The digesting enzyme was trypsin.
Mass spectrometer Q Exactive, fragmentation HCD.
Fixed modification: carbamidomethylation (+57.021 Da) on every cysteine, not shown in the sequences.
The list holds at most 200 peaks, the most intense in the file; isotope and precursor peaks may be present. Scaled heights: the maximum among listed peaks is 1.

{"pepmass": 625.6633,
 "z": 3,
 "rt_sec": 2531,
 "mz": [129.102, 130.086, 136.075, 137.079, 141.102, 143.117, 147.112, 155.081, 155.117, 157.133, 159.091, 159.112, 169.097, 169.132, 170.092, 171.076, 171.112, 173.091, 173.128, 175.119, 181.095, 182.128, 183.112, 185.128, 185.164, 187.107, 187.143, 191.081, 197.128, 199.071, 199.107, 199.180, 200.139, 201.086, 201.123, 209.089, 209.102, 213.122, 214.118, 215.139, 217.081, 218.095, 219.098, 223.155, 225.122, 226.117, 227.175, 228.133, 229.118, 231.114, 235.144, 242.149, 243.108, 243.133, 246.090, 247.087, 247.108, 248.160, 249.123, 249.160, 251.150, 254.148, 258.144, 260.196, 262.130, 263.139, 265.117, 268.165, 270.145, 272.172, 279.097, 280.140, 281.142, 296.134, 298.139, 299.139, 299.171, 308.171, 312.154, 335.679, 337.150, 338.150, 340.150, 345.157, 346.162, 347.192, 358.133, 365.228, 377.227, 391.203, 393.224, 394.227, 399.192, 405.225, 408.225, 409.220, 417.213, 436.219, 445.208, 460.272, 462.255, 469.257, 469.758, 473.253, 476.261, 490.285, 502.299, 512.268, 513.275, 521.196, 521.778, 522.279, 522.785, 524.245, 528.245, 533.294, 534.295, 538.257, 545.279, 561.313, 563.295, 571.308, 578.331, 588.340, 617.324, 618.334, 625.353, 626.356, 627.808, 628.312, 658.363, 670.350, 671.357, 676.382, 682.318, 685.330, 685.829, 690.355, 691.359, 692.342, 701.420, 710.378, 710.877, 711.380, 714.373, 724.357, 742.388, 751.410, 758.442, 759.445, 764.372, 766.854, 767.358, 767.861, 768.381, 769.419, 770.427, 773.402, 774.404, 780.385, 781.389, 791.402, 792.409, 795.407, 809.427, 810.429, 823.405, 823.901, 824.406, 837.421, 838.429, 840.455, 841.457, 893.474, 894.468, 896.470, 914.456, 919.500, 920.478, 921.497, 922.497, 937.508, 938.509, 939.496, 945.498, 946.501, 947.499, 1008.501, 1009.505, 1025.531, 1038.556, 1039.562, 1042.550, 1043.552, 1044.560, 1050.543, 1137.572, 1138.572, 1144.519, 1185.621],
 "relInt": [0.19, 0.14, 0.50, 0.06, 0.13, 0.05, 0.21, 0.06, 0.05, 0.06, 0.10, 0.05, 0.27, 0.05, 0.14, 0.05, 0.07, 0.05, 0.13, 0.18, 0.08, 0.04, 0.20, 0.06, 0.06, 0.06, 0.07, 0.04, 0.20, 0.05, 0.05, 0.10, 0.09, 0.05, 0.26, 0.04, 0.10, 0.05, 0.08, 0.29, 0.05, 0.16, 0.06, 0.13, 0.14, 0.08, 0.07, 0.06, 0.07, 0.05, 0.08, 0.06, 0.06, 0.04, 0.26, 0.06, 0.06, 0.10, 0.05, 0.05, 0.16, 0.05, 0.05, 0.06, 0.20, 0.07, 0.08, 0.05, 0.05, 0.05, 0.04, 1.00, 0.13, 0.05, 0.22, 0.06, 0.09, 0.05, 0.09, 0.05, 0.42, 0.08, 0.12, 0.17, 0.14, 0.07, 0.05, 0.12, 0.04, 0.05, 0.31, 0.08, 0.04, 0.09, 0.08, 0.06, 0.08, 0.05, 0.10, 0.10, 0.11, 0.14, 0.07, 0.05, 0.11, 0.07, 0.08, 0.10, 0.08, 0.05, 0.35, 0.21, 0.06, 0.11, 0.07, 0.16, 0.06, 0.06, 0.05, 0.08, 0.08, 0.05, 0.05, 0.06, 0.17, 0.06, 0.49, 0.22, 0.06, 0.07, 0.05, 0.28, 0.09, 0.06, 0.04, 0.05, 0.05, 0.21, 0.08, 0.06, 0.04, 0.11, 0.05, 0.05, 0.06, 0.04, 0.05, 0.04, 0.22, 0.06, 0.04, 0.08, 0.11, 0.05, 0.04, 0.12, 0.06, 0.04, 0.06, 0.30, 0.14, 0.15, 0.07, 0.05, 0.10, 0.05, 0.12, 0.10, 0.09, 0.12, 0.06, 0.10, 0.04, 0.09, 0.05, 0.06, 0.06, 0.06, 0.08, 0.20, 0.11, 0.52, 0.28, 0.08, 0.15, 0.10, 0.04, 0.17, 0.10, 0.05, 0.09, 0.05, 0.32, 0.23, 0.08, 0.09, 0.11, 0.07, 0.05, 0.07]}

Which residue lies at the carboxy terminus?
K, that is, lysine.

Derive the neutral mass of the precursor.
M = (m/z − 1.00728) × 3 = 1873.968 Da.

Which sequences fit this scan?
AAHLPAEFTPAVHASLDK
Confidence: 99%

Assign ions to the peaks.
129.10 [y1-18]; 130.09 [y1-17]; 147.11 [y1]; 258.14 [y5-18^2]; 262.13 [b3-18]; 268.17 [int PAV]; 270.15 [int TPA]; 280.14 [b3]; 281.14 [b3+i]; 296.13 [int HAS]; 298.14 [int PAE]; 308.17 [int AVH]; 335.68 [y6^2]; 365.23 [a4]; 393.22 [b4]; 394.23 [b4+i]; 405.23 [int PAVH]; 409.22 [int HASL]; 417.21 [int FTPA]; 445.21 [int PAEF]; 462.26 [y4]; 469.26 [y9^2]; 469.76 [y9^2+i]; 476.26 [int PAVHA]; 533.29 [y5]; 534.30 [y5+i]; 561.31 [b6]; 563.30 [int PAVHAS]; 670.35 [y6]; 671.36 [y6+i]; 690.36 [b7]; 691.36 [b7+i]; 751.41 [y7-18]; 769.42 [y7]; 770.43 [y7+i]; 809.43 [a8]; 810.43 [a8+i]; 837.42 [b8]; 838.43 [b8+i]; 840.46 [y8]; 841.46 [y8+i]; 893.47 [y17-18^2]; 919.50 [y9-18]; 937.51 [y9]; 938.51 [y9+i]; 1038.56 [y10]; 1039.56 [y10+i]; 1185.62 [y11]

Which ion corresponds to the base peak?
What appears at m/z 280.140 is b3, namely the first 3 residues (AAH), charge 1+.